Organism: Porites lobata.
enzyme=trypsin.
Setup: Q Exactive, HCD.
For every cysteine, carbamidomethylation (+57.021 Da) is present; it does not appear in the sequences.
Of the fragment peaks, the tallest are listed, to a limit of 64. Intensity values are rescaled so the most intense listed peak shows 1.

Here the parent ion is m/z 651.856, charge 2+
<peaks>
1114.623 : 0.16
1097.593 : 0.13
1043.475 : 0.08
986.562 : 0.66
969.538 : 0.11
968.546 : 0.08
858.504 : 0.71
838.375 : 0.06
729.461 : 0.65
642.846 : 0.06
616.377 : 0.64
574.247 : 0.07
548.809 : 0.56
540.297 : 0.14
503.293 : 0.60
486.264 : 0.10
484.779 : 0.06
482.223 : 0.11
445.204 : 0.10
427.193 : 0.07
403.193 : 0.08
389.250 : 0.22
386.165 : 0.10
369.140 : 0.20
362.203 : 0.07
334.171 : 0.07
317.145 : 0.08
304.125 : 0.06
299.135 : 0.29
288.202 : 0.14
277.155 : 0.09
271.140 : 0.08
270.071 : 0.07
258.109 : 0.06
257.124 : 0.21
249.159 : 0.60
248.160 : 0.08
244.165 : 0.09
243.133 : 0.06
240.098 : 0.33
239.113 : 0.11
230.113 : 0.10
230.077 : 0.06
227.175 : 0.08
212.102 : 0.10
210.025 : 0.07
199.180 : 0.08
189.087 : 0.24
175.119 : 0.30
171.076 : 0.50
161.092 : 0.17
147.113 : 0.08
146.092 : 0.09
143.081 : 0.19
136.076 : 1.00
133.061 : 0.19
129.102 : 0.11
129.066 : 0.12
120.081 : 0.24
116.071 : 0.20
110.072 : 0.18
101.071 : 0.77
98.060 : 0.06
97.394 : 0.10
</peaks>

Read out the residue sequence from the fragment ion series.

Converting the precursor at m/z 651.856 (2+) to neutral mass gives 1301.697 Da.

y ladder as read from the C-terminus, with water plus a proton (19.018) as the base:
y1 175.119: +156.101 = R
y2 288.202: +113.083 = L/I
y3 389.250: +101.048 = T
y4 503.293: +114.043 = N
y5 616.377: +113.084 = L/I
y6 729.461: +113.084 = L/I
y7 858.504: +129.043 = E
y8 986.562: +128.058 = Q
y9 1114.623: +128.061 = Q
Remainder from the last y ion to MH+: 188.08 = possibly G + M, or S + T

With a proton (1.007) as the starting point, the b ladder from the N-terminus reads:
b2 189.087: +188.080 = possibly G + M, or S + T
b3 317.145: +128.058 = Q
b4 445.204: +128.059 = Q
b5 574.247: +129.043 = E

So far the sequence reads {188.080}QQELLNTLR, with masses in place of the unread parts. L is written for L/I.

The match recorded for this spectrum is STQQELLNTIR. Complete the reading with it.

188.080 = ST (calculated 188.080)
Its calculated mass is 1301.694 Da, and the precursor gives 1301.697.

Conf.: confident
Peak annotations:
101.07 Q immonium
858.50 y7
986.56 y8
729.46 y6
616.38 y5
503.29 y4
548.81 y9-18^2
171.08 b2-18
240.10 int QE-18
175.12 y1
299.14 b3-18
189.09 b2
389.25 y3
257.12 int QQ
161.09 a2
1114.62 y9
288.20 y2
1097.59 y9-17
969.54 y8-17
386.17 int QQE
230.11 int TQ
486.26 y4-17
445.20 b4
212.10 int TQ-18
968.55 y8-18
317.15 b3
227.18 int LL
199.18 int LL-28
574.25 b5
427.19 b4-18
258.11 int QE
484.78 y8-18^2
642.85 prec-18^2
243.13 int EL